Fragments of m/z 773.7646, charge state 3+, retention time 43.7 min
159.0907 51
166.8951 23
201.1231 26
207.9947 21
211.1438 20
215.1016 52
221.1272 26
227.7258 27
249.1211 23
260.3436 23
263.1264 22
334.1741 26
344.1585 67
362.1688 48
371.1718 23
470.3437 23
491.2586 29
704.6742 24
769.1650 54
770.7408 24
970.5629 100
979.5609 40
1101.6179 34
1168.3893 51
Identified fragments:
  491.2586 y4
  970.5629 y9
  1101.6179 y10
  979.5609 y18²⁺
  215.1016 b2
  362.1688 b3
  344.1585 b3-H2O
  334.1741 a3
  201.1231 internal LS
  211.1438 internal PI
  221.1272 internal TF-CO
  249.1211 internal TF
  159.0907 W immonium
Potential peptides:
- [Acetyl]-ATFVELSTKAKMPIVGLGTWK | 90%
Calculated monoisotopic mass: 2318.2708 Da
Share of listed intensity explained: 63%
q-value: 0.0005
Precursor neutral mass: 2318.272 Da

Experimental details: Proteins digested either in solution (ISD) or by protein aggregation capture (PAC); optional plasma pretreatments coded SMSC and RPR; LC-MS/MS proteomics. Digestion protease: trypsin. Frag. method: HCD.